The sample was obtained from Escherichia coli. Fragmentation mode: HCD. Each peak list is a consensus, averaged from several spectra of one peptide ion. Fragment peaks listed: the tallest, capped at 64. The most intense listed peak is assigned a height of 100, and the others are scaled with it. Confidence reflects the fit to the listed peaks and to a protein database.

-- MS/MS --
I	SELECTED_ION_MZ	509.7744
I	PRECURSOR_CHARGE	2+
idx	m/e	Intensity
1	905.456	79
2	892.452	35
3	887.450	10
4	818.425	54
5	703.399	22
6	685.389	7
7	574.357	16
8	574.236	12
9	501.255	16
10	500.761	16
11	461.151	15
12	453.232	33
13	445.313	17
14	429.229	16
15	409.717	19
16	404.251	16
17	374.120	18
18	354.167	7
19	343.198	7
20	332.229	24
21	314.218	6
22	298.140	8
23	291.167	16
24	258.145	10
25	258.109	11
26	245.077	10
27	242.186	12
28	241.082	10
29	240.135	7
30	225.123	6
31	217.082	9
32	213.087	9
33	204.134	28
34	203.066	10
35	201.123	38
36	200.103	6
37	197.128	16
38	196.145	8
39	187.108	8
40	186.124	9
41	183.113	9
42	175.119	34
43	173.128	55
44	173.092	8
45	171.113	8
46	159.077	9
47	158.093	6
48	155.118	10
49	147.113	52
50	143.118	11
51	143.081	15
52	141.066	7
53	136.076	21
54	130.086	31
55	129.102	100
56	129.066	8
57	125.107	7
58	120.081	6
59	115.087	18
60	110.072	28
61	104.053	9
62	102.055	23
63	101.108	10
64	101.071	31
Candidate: LSDEELKGK (very high, 99%)
Mods: none; Protein's organism: Escherichia coli; Order taken from the database: none
Fragment matches:
- imm. K, 101.108
- imm. E, 102.055
- y1-18, 129.102
- y1-17, 130.086
- y1, 147.113
- a2, 173.128
- b2-18, 183.113
- y2-18, 186.124
- y2-17, 187.108
- b2, 201.123
- internal SD, 203.066
- y2, 204.134
- internal DE-28, 217.082
- internal LK, 242.186
- internal DE, 245.077
- b3-18, 298.140
- y3-18, 314.218
- y3, 332.229
- y6-18^2, 343.198
- internal DEE, 374.120
- y7^2, 409.717
- y4, 445.313
- y8^2, 453.232
- internal SDEE, 461.151
- b5, 574.236
- y5, 574.357
- y6-18, 685.389
- y6, 703.399
- y7, 818.425
- y8-18, 887.450
- y8, 905.456